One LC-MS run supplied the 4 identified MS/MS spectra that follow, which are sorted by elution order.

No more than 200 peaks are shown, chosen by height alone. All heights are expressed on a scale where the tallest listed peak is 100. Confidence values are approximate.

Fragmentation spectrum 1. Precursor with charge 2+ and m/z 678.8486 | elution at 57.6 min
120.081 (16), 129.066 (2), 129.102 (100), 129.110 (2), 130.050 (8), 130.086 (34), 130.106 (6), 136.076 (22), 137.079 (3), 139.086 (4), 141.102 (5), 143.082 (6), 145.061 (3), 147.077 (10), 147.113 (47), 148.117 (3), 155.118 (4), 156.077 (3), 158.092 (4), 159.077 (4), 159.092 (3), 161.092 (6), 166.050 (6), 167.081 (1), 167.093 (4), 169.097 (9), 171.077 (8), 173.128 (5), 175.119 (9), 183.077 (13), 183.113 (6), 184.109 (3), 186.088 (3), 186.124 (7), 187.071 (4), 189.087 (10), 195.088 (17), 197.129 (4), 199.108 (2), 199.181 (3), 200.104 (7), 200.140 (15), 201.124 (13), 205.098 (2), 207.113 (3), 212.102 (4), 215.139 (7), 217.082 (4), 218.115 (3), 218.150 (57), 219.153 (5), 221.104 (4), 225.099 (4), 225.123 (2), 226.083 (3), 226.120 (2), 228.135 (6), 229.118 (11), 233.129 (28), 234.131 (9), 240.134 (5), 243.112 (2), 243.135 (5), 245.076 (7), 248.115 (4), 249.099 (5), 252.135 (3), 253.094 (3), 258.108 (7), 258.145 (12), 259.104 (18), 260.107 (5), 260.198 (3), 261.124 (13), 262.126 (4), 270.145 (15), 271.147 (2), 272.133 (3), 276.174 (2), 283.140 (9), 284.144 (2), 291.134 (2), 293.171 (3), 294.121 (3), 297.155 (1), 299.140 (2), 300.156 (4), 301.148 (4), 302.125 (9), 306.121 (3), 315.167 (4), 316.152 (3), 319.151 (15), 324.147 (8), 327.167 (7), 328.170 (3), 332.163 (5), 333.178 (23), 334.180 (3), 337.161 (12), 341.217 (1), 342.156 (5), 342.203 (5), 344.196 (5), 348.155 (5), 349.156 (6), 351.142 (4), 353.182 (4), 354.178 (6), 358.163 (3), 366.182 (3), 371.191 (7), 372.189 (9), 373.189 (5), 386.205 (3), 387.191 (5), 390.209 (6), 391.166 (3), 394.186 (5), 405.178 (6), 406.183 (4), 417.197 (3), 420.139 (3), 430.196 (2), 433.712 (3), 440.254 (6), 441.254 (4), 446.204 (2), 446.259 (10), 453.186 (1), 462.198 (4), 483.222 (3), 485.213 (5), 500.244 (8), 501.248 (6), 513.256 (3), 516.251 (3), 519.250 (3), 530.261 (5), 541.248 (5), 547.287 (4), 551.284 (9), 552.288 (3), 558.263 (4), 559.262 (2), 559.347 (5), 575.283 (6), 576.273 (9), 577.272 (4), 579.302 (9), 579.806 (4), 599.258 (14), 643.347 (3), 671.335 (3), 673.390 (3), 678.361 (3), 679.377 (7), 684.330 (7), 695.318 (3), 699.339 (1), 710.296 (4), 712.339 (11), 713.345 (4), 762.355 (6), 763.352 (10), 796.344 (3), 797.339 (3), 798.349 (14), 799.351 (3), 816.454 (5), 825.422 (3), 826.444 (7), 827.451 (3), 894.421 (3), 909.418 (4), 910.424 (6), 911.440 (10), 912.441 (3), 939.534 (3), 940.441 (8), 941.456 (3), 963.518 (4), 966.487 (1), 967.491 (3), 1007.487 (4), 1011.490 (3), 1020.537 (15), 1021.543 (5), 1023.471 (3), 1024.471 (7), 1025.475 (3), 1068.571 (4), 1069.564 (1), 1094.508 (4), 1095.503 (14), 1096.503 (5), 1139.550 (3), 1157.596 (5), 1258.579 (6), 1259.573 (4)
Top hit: AQHGFE[Methyl]NLLDAK [90%]
Molecular formula: C60H93N17O19
Measured neutral mass: 1355.683 Da
Order taken from the database: A1-Q2
Peak annotations: y(1)+ +K at 147.113, y(2)+ +A at 218.150, y(3)+ +D at 333.178, y(4)+ +L at 446.259, y(5)+ +L at 559.347, y(6)+ +N at 673.390, y(7)+ +E[Methyl] at 816.454, y(8)+ +F at 963.518, y(9)+ +G at 1020.537, y(10)+ +H at 1157.596, y(10)++ at 579.302, b(2)+ +AQ at 200.104, b(3)+ +H at 337.161, b(4)+ +G at 394.186, b(5)+ +F at 541.248, b(7)+ +E[Methyl]N at 798.349, b(8)+ +L at 911.440, b(10)+ +LD at 1139.550, y(1)-H2O+ at 129.102, y(1)-NH3+ at 130.086, y(2)-H2O+ at 200.140, y(2)-NH3+ at 201.124, y(3)-H2O+ at 315.167, y(3)-NH3+ at 316.152, b(2)-NH3+ at 183.077, b(3)-H2O+ at 319.151, b(7)-NH3++ at 391.166, b(8)-NH3+ at 894.421, b(9)-NH3+ at 1007.487, a(5)+ at 513.256, internal LDA at 300.156, internal NLL at 341.217, internal HGF at 342.156, internal LLD at 342.203, internal GFE[Methyl] at 348.155, internal E[Methyl]NL-H2O at 353.182, internal E[Methyl]NL at 371.191, internal FE[Methyl]N at 405.178, internal GFE[Methyl]N at 462.198, internal HGFE[Methyl] at 485.213, Imm-F at 120.081, y(1)+ M+1 at 148.117, y(2)+ M+1 at 219.153, y(3)+ M+1 at 334.180, y(10)++ M+1 at 579.806, b(7)+ M+1 at 799.351, b(8)+ M+1 at 912.441, y(9)+ M+1 at 1021.543

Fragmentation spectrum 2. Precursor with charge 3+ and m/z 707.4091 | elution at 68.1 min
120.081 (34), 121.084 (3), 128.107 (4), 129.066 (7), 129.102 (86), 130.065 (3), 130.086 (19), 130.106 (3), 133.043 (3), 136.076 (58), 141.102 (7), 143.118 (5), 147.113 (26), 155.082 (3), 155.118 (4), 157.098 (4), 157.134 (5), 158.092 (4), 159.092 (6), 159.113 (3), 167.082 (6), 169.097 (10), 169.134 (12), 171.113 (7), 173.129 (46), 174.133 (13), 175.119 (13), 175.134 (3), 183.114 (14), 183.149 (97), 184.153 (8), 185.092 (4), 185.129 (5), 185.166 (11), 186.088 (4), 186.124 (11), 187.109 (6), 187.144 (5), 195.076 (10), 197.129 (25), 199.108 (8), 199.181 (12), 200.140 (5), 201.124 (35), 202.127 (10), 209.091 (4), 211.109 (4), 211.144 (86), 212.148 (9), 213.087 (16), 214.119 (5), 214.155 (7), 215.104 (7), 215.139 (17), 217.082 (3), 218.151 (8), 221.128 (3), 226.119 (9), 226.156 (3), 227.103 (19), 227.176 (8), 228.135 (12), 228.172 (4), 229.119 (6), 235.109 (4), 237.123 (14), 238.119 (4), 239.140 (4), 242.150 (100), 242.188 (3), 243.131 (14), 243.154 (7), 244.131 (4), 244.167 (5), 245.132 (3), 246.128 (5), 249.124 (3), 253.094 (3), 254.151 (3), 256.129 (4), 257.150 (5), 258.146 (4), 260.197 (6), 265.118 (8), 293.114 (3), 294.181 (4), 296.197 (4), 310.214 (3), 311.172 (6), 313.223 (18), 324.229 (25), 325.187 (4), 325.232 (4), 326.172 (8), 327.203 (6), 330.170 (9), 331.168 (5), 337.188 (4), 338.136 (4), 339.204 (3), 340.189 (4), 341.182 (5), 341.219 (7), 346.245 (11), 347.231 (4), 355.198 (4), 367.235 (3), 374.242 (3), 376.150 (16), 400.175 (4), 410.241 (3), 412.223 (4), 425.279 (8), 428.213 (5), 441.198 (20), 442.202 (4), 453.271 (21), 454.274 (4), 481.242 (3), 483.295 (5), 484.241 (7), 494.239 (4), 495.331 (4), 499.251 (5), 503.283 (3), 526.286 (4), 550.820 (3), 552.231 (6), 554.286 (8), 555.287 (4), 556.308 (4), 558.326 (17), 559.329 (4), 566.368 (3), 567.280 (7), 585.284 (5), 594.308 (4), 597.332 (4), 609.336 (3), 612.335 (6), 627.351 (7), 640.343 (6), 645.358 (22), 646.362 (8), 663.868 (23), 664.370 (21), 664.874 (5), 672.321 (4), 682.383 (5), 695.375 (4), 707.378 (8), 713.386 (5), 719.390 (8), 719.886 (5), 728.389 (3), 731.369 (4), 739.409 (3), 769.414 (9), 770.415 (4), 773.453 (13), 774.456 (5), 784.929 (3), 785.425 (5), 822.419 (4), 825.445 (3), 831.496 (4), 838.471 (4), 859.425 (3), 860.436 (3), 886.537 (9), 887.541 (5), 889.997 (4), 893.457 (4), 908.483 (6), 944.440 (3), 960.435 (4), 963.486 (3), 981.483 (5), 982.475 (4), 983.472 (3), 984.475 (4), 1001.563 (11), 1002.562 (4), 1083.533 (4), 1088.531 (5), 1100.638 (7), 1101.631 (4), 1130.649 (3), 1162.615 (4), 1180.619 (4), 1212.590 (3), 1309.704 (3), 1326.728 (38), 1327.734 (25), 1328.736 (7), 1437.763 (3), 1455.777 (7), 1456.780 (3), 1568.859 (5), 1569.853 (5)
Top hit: AGLVPIIEPEVDIKSPDKAK picked at isotope +1 [99%]
Molecular formula: C96H163N23O30
Measured neutral mass: 2119.205 Da (M+1 peak)
Order taken from the database: A1-G2, P5-I6, P9-E10, P16-D17
Peak annotations: y(1)+ +K at 147.113, y(2)+ +A at 218.151, y(3)+ +K at 346.245, y(5)+ +PD at 558.326, y(6)+ +S at 645.358, y(7)+ +K at 773.453, y(8)+ +I at 886.537, y(9)+ +D at 1001.563, y(10)+ +V at 1100.638, y(10)++ at 550.820, y(12)+ +PE at 1326.728, y(12)++ at 663.868, y(13)+ +E at 1455.777, y(13)++ at 728.389, y(14)+ +I at 1568.859, y(14)++ at 784.929, y(16)++ +PI at 889.997, b(2)+ +AG at 129.066, b(3)+ +L at 242.150, b(4)+ +V at 341.219, y(1)-H2O+ at 129.102, y(1)-NH3+ at 130.086, y(2)-H2O+ at 200.140, y(2)-NH3+ at 201.124, y(6)-H2O+ at 627.351, y(12)-NH3+ at 1309.704, y(13)-H2O+ at 1437.763, y(13)-H2O++ at 719.390, a(3)+ at 214.155, a(4)+ at 313.223, internal LVP at 310.214, internal PII at 324.229, internal PEV at 326.172, internal IEP at 340.189, internal PDK at 341.182, internal GLVP at 367.235, internal PDKA at 412.223, internal KSPD at 428.213, internal PEVD at 441.198, internal PIIE at 453.271, internal PEVDI at 554.286, internal PEVDIK at 682.383, y(1)-H2O+ M+1 at 130.106, y(2)-NH3+ M+1 at 202.127, b(3)+ M+1 at 243.154, internal PII M+1 at 325.232, internal PEVD M+1 at 442.202, internal PIIE M+1 at 454.274, internal PEVDI M+1 at 555.287, y(5)+ M+1 at 559.329, y(6)+ M+1 at 646.362, y(12)++ M+1 at 664.370, y(12)++ M+2 at 664.874, y(13)-H2O++ M+1 at 719.886, y(7)+ M+1 at 774.456, y(14)++ M+1 at 785.425, y(8)+ M+1 at 887.541, y(9)+ M+1 at 1002.562, y(10)+ M+1 at 1101.631, y(12)+ M+1 at 1327.734, y(12)+ M+2 at 1328.736, y(13)+ M+1 at 1456.780, y(14)+ M+1 at 1569.853

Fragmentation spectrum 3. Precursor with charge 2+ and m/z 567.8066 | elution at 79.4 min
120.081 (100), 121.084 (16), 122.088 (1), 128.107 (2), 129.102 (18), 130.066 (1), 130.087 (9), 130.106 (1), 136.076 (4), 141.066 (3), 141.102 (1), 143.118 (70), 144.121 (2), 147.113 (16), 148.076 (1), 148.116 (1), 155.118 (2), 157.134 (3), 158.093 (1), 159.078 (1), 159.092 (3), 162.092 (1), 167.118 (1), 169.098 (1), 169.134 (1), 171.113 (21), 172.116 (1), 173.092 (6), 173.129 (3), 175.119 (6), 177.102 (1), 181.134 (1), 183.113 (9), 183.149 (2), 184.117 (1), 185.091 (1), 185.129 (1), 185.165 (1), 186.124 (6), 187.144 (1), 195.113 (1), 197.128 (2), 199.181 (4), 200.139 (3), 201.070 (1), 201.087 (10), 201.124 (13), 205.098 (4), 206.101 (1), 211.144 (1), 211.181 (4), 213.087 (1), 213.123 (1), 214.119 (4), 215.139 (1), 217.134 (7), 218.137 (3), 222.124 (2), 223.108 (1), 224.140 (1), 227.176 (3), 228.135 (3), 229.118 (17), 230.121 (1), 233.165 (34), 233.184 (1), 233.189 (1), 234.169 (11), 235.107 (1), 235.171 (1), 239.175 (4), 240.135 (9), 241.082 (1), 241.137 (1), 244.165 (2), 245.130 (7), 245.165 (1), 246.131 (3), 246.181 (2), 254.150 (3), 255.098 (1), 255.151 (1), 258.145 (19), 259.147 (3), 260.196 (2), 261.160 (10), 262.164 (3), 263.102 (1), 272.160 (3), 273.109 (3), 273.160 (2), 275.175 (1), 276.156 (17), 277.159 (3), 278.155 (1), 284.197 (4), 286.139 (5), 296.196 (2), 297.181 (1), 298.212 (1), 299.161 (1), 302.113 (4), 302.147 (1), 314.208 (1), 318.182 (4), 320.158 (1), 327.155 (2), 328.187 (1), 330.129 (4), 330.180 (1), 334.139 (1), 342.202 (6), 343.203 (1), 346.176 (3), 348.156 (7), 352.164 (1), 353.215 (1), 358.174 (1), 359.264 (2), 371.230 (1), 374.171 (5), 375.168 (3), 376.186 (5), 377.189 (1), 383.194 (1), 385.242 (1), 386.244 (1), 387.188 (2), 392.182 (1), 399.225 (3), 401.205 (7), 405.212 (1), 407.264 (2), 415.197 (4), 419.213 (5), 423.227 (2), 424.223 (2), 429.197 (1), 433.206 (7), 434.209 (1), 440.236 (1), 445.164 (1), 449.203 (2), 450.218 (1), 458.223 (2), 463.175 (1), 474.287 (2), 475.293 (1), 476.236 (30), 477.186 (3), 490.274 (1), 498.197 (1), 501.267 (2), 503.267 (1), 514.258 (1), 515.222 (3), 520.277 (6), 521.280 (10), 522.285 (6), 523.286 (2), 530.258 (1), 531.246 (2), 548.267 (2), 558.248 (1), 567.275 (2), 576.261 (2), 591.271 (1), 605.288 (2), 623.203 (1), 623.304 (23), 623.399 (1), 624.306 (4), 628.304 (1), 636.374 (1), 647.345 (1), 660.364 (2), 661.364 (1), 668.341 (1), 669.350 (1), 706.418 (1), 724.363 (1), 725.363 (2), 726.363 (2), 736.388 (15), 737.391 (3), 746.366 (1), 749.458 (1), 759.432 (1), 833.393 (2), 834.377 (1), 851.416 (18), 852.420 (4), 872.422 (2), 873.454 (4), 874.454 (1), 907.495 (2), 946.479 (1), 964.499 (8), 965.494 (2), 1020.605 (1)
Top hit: GLLDLFGE[Methyl]EK [85%]
Molecular formula: C52H83N11O17
Measured neutral mass: 1133.599 Da
Order taken from the database: G1-L2
Peak annotations: y(1)+ +K at 147.113, y(2)+ +E at 276.156, y(3)+ +E[Methyl] at 419.213, y(4)+ +G at 476.236, y(5)+ +F at 623.304, y(6)+ +L at 736.388, y(7)+ +D at 851.416, y(8)+ +L at 964.499, b(2)+ +GL at 171.113, b(3)+ +L at 284.197, b(4)+ +D at 399.225, y(1)-H2O+ at 129.102, y(1)-NH3+ at 130.087, y(2)-H2O+ at 258.145, y(3)-H2O+ at 401.205, y(4)-H2O+ at 458.223, y(5)-H2O+ at 605.288, a(2)+ at 143.118, a(4)+ at 371.230, internal GE[Methyl]-CO at 173.092, internal FG-CO at 177.102, internal LL-CO at 199.181, internal GE[Methyl] at 201.087, internal LD-CO at 201.124, internal FG at 205.098, internal LL at 227.176, internal LD at 229.118, internal LF-CO at 233.165, internal E[Methyl]E-H2O at 255.098, internal LF at 261.160, internal E[Methyl]E at 273.109, internal LFG at 318.182, internal GE[Methyl]E at 330.129, internal LLD at 342.202, internal FGE[Methyl] at 348.156, internal DLF at 376.186, internal DLFG at 433.206, Imm-F at 120.081, Imm-F M+1 at 121.084, Imm-F M+2 at 122.088, y(1)-H2O+ M+1 at 130.106, a(2)+ M+1 at 144.121, y(1)+ M+1 at 148.116, b(2)+ M+1 at 172.116, internal FG M+1 at 206.101, internal LD M+1 at 230.121, internal LF-CO M+1 at 234.169, internal LF-CO M+2 at 235.171, y(2)-H2O+ M+1 at 259.147, internal LF M+1 at 262.164, y(2)+ M+1 at 277.159, internal LLD M+1 at 343.203, internal DLF M+1 at 377.189, internal DLFG M+1 at 434.209, y(5)+ M+1 at 624.306, y(6)+ M+1 at 737.391, y(7)+ M+1 at 852.420, y(8)+ M+1 at 965.494

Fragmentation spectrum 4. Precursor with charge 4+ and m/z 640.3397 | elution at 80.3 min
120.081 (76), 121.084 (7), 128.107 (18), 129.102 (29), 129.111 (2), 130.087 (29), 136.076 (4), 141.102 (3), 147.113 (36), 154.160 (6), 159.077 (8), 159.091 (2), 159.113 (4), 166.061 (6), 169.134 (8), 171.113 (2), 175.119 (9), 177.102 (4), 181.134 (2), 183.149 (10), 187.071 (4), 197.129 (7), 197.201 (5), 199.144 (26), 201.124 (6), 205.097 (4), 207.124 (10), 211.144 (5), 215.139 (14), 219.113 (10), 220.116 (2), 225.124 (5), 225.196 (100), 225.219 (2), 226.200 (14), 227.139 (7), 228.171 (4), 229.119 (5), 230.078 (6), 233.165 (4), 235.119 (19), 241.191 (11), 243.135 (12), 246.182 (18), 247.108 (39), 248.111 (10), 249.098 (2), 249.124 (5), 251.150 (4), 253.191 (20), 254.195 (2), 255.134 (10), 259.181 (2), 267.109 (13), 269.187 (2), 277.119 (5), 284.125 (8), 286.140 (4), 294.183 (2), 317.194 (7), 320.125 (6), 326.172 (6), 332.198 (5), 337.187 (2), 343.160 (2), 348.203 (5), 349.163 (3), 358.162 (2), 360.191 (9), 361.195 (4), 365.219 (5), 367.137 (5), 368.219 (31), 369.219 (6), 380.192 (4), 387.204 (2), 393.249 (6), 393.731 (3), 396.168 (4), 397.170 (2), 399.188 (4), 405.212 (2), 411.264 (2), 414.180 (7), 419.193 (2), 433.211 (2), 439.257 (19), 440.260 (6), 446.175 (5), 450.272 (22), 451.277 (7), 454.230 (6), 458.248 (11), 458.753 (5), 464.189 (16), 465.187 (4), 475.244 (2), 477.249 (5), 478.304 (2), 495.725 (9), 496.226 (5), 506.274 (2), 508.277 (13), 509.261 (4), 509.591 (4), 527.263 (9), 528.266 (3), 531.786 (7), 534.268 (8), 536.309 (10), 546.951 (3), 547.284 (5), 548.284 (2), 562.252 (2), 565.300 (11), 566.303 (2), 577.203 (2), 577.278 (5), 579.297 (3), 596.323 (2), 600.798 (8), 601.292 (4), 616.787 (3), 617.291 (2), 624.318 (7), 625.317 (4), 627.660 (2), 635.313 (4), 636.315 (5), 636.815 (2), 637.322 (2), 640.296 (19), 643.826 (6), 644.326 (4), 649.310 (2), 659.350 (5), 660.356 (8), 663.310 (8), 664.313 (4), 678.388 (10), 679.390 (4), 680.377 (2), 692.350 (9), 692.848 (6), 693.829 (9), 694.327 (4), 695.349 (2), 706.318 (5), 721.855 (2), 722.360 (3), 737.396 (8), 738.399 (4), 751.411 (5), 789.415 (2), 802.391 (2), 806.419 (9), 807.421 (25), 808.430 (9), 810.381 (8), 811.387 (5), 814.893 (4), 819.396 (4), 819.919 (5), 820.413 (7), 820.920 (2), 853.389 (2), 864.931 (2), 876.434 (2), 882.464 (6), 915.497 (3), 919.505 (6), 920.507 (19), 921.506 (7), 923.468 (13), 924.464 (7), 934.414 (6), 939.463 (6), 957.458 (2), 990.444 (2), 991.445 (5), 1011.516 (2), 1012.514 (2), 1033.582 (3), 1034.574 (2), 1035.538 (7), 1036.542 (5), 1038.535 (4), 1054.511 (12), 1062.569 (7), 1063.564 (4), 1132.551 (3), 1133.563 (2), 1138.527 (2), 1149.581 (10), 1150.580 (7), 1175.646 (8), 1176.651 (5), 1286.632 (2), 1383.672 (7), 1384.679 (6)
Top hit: [Delta:H(2)C(2)]-LLDAPLHEFLPHNDLELDGFVK [85%]
Measured neutral mass: 2557.330 Da
Order taken from the database: L1-L2, L6-H7
Peak annotations: y(1)+ +K at 147.113, y(2)+ +V at 246.182, y(3)+ +F at 393.249, y(3)++ at 197.129, y(4)+ +G at 450.272, y(5)+ +D at 565.300, y(6)+ +L at 678.388, y(7)+ +E at 807.421, y(8)+ +L at 920.507, y(9)+ +D at 1035.538, y(10)+ +N at 1149.581, y(11)+ +H at 1286.632, y(11)++ at 643.826, y(12)++ +P at 692.350, b(2)+ +[Delta:H(2)C(2)]-LL at 253.191, b(3)+ +D at 368.219, b(4)+ +A at 439.257, b(5)+ +P at 536.309, b(7)++ +LH at 393.731, b(8)+ +E at 915.497, b(8)++ at 458.248, b(9)+ +F at 1062.569, b(9)++ at 531.786, b(10)+ +L at 1175.646, b(14)++ at 819.919, b(14)+++ at 546.951, b(16)+++ +LE at 627.660, y(1)-H2O+ at 129.102, y(1)-NH3+ at 130.087, y(2)-H2O+ at 228.171, y(5)-H2O+ at 547.284, y(7)-H2O+ at 789.415, y(10)-NH3+ at 1132.551, y(11)-NH3++ at 635.313, a(2)+ at 225.196, a(4)+ at 411.264, a(9)+ at 1034.574, internal DA-CO at 159.077, internal GF-CO at 177.102, internal PL-CO at 183.149, internal DA at 187.071, internal LD-CO at 201.124, internal GF at 205.097, internal PH-CO at 207.124, internal PL at 211.144, internal LE-CO at 215.139, internal LE-H2O at 225.124, internal LD at 229.119, internal ND at 230.078, internal PH at 235.119, internal LE at 243.135, internal HE-H2O at 249.098, internal EF-CO at 249.124, internal LH at 251.150, internal HE at 267.109, internal EF at 277.119, internal DAP at 284.125, internal LDG at 286.140, internal DGF at 320.125, internal NDL at 343.160, internal PLH at 348.203, internal PHN at 349.163, internal DLE at 358.162, internal HND at 367.137, internal LHE at 380.192, internal HEF-H2O at 396.168, internal HEF at 414.180, internal DGFV at 419.193, internal LDGF at 433.211, internal PHND at 464.189, internal PLHE at 477.249, internal LHEF at 527.263, internal PHNDL at 577.278, internal PLHEF at 624.318, internal PHNDLE at 706.318, internal PLHEFL at 737.396, Imm-F at 120.081, Imm-F M+1 at 121.084, a(2)+ M+1 at 226.200, b(2)+ M+1 at 254.195, b(3)+ M+1 at 369.219, internal HEF-H2O M+1 at 397.170, b(4)+ M+1 at 440.260, y(4)+ M+1 at 451.277, b(8)++ M+1 at 458.753, internal LHEF M+1 at 528.266, y(5)-H2O+ M+1 at 548.284, y(5)+ M+1 at 566.303, internal PLHEF M+1 at 625.317, y(11)++ M+1 at 644.326, y(6)+ M+1 at 679.390, y(12)++ M+1 at 692.848, internal PLHEFL M+1 at 738.399, y(7)+ M+1 at 808.430, b(14)++ M+1 at 820.413, b(14)++ M+2 at 820.920, y(8)+ M+1 at 921.506, y(9)+ M+1 at 1036.542, b(9)+ M+1 at 1063.564, y(10)-NH3+ M+1 at 1133.563, y(10)+ M+1 at 1150.580, b(10)+ M+1 at 1176.651

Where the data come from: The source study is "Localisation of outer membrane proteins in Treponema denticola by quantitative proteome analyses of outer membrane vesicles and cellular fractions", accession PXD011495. The specimen is from Treponema denticola ATCC 35405. Recorded for this sample: strain: ATCC 35405. The digesting enzyme was trypsin. Recorded with HCD fragmentation (instrument: Q Exactive).